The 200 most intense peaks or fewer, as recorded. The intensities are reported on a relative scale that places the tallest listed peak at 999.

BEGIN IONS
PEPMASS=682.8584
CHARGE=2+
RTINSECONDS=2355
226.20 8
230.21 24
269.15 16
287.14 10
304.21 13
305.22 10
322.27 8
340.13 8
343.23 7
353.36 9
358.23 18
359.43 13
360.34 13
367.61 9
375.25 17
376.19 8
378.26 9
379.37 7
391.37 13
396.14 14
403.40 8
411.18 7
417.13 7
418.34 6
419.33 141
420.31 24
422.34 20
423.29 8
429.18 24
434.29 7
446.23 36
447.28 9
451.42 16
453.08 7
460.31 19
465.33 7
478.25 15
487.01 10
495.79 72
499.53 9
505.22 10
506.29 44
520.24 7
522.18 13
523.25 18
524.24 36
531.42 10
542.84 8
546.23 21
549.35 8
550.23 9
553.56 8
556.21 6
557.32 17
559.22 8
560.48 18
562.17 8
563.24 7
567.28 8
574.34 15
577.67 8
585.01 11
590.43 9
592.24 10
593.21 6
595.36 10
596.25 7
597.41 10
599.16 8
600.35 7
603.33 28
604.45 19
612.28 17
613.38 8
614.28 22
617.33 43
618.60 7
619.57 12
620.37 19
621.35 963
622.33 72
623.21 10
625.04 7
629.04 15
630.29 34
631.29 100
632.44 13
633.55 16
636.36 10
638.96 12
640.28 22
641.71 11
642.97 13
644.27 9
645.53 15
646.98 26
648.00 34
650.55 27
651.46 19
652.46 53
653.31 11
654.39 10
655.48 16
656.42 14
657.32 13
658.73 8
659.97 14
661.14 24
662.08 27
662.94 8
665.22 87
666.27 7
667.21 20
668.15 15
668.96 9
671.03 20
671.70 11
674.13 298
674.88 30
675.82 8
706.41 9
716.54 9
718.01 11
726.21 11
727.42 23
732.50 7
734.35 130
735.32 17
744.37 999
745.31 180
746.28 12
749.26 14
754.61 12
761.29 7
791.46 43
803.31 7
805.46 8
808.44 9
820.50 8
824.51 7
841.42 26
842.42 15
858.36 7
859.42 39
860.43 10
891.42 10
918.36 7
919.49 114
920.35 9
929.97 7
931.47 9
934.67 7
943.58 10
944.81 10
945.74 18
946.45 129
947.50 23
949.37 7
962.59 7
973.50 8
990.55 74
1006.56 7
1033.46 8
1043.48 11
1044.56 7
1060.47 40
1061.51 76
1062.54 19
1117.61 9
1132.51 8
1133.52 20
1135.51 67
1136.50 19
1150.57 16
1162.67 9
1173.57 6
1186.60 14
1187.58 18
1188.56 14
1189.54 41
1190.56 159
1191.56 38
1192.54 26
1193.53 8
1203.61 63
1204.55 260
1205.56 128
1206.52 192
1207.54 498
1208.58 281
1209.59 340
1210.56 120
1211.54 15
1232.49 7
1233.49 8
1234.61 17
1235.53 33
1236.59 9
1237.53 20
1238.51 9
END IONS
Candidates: {"[TMTpro]-NSDIGQAAER": "high, 99%"}
PTMs: a TMTpro tag on the N-terminus; Share of listed intensity explained: 48%; Backbone bonds with an ion: 9 of 9; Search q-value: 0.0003; Protein: Mediator of RNA polymerase II transcription subunit 13-like (MED13L, Q71F56); Stretches of unproven order: none
Peak assignments:
ion	m/z
y_4	446.23
y_6 +GQ	631.29
y_7 +I	744.37
y_8 +D	859.42
y_9 +S	946.45
b_1 +[TMTpro]-N	419.33
b_2 +S	506.29
b_3 +D	621.35
b_4 +I	734.35
b_5 +G	791.46
b_6 +Q	919.49
b_7 +A	990.55
b_8 +A	1061.51
b_9 +E	1190.56
y_4-NH3	429.18
y_6-NH3	614.28
y_7-NH3	727.42
y_8-H2O	841.42
b_3-H2O	603.33
precursor-H2O++	674.13
b_1 isotope	420.31
y_4 isotope	447.28
b_3 isotope	622.33
y_6 isotope	632.44
b_4 isotope	735.32
y_7 isotope	745.31
y_8-H2O isotope	842.42
y_8 isotope	860.43
b_6 isotope	920.35
y_9 isotope	947.50
b_8 isotope	1062.54
b_9 isotope	1191.56

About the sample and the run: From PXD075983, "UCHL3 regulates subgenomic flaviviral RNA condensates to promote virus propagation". organism=Homo sapiens. The protease used was trypsin. Instrument: Q Exactive HF; fragmentation: CID. The fragment scans are low resolution (about ±0.5 m/z).